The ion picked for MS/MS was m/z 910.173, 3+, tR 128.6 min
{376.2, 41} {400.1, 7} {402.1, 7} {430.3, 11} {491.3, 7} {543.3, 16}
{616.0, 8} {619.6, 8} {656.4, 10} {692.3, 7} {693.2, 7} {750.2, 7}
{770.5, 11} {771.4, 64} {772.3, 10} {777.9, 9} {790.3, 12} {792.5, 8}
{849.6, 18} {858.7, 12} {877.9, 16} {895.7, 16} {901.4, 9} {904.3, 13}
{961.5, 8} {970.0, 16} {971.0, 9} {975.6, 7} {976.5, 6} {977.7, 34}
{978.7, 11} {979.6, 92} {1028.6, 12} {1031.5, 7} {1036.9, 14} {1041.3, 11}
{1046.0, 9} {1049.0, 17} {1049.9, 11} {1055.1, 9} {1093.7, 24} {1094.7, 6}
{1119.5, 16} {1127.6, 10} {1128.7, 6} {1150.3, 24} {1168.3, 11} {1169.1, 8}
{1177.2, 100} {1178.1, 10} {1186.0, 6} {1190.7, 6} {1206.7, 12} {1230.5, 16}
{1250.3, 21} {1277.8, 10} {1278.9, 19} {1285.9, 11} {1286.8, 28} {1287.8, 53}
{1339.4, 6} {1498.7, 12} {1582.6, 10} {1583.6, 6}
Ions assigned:
* 376.2 = y1 +K(+229.16)
* 491.3 = y2 +D
* 790.3 = y5 +GIE
* 1031.5 = y7 +LQ
* 1498.7 = y12
* 979.6 = y16^2+
* 1036.9 = y17^2+ +D
* 1093.7 = y18^2+ +L
* 1150.3 = y19^2+ +L
* 1206.7 = y20^2+ +I
* 430.3 = b2 +(+229.16)-SI
* 543.3 = b3 +L
* 656.4 = b4 +L
* 771.4 = b5 +D
* 616.0 = b9^2+
* 792.5 = b13^2+
* 849.6 = b14^2+ +N
* 970.0 = b16^2+ +LQ
* 1055.1 = b18^2+ +GI
* 1119.5 = b19^2+ +E
* 1177.2 = b20^2+ +D
* 901.4 = y6-NH3
* 1127.6 = y8-H2O
* 692.3 = y11-H2O^2+
* 1046.0 = b18-H2O^2+
* 1168.3 = b20-H2O^2+
* 402.1 = a2
* 904.3 = precursor-H2O^3+
* 1128.7 = y8-H2O M+1
Matches:
- (+229.16)-SILLDMATRPAGQNLQGIEDK(+229.16) (99%)
Modifications: a TMT 6/10/11-plex tag on the N-terminus and a TMT 6/10/11-plex tag on K21
Matched intensity: 57%
Bonds covered: 12 of 20
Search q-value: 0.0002
Source protein: PH-interacting protein (PHIP, Q8WWQ0)
Protein's organism: Homo sapiens

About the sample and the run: Source species: Homo sapiens. The protease used was trypsin. Fragmentation: CID; instrument: Orbitrap Fusion. MS2 resolution: low (0.5 m/z tolerance).